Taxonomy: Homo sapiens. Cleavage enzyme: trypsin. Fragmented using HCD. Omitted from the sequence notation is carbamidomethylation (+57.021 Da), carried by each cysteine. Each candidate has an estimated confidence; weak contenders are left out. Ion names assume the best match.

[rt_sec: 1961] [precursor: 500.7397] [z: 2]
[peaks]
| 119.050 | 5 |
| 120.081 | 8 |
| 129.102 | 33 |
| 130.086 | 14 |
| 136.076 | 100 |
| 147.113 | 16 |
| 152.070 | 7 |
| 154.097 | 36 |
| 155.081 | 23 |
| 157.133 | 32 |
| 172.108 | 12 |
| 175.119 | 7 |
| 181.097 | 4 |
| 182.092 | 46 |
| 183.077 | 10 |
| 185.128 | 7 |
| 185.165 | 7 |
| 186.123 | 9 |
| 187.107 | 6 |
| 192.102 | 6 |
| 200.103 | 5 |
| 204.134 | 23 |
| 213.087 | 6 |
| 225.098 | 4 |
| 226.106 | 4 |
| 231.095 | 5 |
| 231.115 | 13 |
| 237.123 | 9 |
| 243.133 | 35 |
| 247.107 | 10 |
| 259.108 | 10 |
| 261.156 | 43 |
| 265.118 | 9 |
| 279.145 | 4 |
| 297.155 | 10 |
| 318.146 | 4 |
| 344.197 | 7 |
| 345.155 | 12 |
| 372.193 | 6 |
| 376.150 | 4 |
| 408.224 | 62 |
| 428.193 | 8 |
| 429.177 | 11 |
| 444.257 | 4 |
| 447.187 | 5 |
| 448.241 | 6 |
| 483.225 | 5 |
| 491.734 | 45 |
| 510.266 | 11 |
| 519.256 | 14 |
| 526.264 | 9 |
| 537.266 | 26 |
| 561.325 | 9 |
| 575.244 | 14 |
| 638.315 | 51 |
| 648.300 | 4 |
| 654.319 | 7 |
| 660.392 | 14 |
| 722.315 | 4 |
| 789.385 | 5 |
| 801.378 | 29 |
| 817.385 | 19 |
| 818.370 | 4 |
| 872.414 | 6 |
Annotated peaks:
  136.076 immonium Y
  408.224 y4
  638.315 y6
  182.092 b2-H2O
  491.734 precursor-H2O++
  261.156 y3
  129.102 y1-H2O
  801.378 y7
  537.266 y5
  204.134 y2
  147.113 y1
  575.244 b5-H2O
  130.086 y1-NH3
  345.155 b3-H2O
  172.108 a2
  247.107 internal YT-H2O
  183.077 b2-NH3
  237.123 internal YT-CO
  265.118 internal YT
  186.123 y2-H2O
  120.081 immonium F
  187.107 y2-NH3
  872.414 y8
  213.087 internal TQ(+0.98)-H2O
  200.103 b2
  447.187 b4-NH3
  231.095 internal TQ(+0.98)
  722.315 b6-H2O
Peptide candidates:
* QAYTQ(+0.98)FGGK (prob. 99%)
PTMs: deamidation on Q5
Formula: C45H65N11O15
Precursor error: -1.3 ppm
Intensity explained: 63%
Bonds covered: 8 of 8
Protein: Proteasome subunit alpha type-4 (PSMA4, P25789)
Organism: Homo sapiens
Residues the ladder does not order: none